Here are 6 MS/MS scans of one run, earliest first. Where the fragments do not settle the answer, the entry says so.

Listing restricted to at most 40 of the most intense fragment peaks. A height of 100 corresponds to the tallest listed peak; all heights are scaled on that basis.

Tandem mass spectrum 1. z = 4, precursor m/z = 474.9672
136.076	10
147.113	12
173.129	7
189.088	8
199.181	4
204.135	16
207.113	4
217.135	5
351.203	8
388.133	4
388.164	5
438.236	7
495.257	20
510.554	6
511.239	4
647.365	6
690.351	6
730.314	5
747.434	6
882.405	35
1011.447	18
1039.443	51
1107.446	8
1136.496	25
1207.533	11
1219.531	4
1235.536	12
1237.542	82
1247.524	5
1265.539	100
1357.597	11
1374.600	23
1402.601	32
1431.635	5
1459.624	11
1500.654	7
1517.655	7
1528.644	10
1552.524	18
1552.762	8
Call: SEQGFIPLEPEHGSFGK plus a calcium ion in place of two protons (+37.947 Da), site not determined (strong)
Fragment annotation: 147.113 = y1+ | 204.135 = y2+ | 351.203 = y3+ | 438.236 = y4+ | 495.257 = y5+ | 1235.536 = y11+ | 1039.443 = b9+ | 1136.496 = b10+ | 1265.539 = b11+ | 1402.601 = b12+ | 1459.624 = b13+ | 730.314 = b13++ | 1247.524 = b11-H2O+ | 1528.644 = b14-H2O+ | 189.088 = a2+ | 1011.447 = a9+ | 1237.542 = a11+ | 1374.600 = a12+

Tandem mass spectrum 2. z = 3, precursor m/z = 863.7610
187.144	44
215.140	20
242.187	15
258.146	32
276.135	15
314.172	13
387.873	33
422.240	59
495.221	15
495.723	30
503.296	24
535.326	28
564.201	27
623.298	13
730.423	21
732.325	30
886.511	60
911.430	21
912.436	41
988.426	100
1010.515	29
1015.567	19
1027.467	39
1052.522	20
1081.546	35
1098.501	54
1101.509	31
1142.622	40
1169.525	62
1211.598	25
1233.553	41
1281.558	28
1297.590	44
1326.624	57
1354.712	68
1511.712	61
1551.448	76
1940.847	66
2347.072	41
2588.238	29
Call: HC[Carbamidomethyl]EHPVIDLMPDQQGVNLGGTLR picked at isotope +3 (strong)
Mods: carbamidomethylation on C2; Cleavages seen: 8 of 22; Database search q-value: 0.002
Fragment annotation: 503.296 = y5+ | 730.423 = y7+ | 886.511 = y9+ | 1142.622 = y11+ | 1354.712 = y13+ | 564.201 = b4+ | 988.426 = b8+ | 1101.509 = b9+

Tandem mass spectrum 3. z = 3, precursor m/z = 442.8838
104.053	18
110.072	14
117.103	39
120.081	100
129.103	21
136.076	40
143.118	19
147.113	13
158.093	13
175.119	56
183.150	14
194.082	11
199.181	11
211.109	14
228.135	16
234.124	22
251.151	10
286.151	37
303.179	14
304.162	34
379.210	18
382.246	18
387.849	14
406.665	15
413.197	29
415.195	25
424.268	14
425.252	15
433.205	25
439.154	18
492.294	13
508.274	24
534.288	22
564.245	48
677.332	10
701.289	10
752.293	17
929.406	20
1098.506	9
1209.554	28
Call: VQGLVEIM[Oxidation]DER, carrying a sodium ion in place of a proton (+21.982 Da) at an undetermined site (strong)
Fragment annotation: 175.119 = y1+ | 304.162 = y2+ | 701.289 = y5+ | 929.406 = y7+ | 228.135 = b2+ | 158.093 = y1-NH3+ | 286.151 = y2-H2O+ | 406.665 = y6-H2O++ | 1209.554 = y10-H2O+ | 211.109 = b2-NH3+ | 104.053 = immonium M

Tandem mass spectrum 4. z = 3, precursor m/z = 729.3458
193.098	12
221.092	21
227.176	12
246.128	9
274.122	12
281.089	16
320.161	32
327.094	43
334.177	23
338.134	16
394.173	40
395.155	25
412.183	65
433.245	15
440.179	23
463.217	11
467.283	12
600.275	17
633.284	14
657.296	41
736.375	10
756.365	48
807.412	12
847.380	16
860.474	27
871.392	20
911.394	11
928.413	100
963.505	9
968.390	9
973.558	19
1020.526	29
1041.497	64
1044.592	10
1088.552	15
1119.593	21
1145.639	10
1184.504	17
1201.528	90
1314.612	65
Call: N[Ammonia-loss]GDGIIGYVLC[Carbamidomethyl]IGDVGHNDSK (moderate)
Fragment annotation: 463.217 = y4+ | 600.275 = y5+ | 657.296 = y6+ | 756.365 = y7+ | 871.392 = y8+ | 928.413 = y9+ | 1041.497 = y10+ | 1201.528 = y11+ | 1314.612 = y12+ | 327.094 = b4+ | 440.179 = b5+ | 911.394 = y9-NH3+ | 1184.504 = y11-NH3+ | 412.183 = a5+ | 193.098 = internal-GY-CO | 221.092 = internal-GY | 227.176 = internal-II | 246.128 = internal-LC[Carbamidomethyl]-CO | 274.122 = internal-LC[Carbamidomethyl] | 320.161 = internal-GYV | 334.177 = internal-IGY | 433.245 = internal-IGYV

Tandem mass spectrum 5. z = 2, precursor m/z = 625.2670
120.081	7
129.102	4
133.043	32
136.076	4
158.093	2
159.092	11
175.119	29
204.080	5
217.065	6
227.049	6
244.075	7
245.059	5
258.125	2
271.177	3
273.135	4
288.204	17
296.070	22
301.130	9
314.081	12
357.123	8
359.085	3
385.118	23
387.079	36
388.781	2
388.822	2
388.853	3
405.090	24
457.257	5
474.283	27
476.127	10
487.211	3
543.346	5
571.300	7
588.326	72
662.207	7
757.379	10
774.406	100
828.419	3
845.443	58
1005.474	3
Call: C[Pyro-carbamidomethyl]TC[Carbamidomethyl]AWNWIR (moderate)
Fragment annotation: 175.119 = y1+ | 288.204 = y2+ | 474.283 = y3+ | 588.326 = y4+ | 774.406 = y5+ | 845.443 = y6+ | 1005.474 = y7+ | 245.059 = b2+ | 405.090 = b3+ | 476.127 = b4+ | 662.207 = b5+ | 158.093 = y1-NH3+ | 271.177 = y2-NH3+ | 457.257 = y3-NH3+ | 571.300 = y4-NH3+ | 757.379 = y5-NH3+ | 828.419 = y6-NH3+ | 227.049 = b2-H2O+ | 387.079 = b3-H2O+ | 217.065 = a2+ | 258.125 = internal-AW | 273.135 = internal-WN-CO | 301.130 = internal-WN | 487.211 = internal-WNW | 133.043 = immonium C(cam) | 159.092 = immonium W

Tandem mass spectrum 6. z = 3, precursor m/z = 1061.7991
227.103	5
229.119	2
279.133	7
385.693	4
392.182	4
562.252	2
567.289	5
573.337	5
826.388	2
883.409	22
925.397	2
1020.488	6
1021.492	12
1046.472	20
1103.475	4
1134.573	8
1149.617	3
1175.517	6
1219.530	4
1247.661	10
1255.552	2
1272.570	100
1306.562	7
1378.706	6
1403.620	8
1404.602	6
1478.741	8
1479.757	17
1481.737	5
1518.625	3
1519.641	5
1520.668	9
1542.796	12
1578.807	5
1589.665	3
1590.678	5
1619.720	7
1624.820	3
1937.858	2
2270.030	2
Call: GYYDAAVNAYQTYLADMPEYGMQSAYAR picked at isotope +1 (weak); GYYDAAVNAYQ[Deamidated]TYLADMPEYGMQSAYAR (very weak); GYYDAAVN[Deamidated]AYQTYLADMPEYGMQSAYAR (very weak)
The 1 Da shift has two readings: isotope or deamidation.
Fragment annotation for the leading candidate: 567.289 = y5+ | 826.388 = y7+ | 883.409 = y8+ | 1046.472 = y9+ | 1175.517 = y10+ | 1272.570 = y11+ | 1403.620 = y12+ | 1518.625 = y13+ | 1589.665 = y14+ | 925.397 = b9+ | 1255.552 = y11-NH3+ | 227.103 = internal-PE | 1519.641 = y13+ 13C | 1590.678 = y14+ 13C

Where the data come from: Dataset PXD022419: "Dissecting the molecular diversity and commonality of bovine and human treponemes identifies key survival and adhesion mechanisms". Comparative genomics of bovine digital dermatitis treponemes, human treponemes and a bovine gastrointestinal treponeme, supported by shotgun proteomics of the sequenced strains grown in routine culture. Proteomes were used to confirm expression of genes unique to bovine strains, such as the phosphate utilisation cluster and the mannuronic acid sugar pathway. Sample conditions: organism: Treponema phagedenis; material: cell pellet. The enzyme used for digestion was trypsin. MS used: Q Exactive.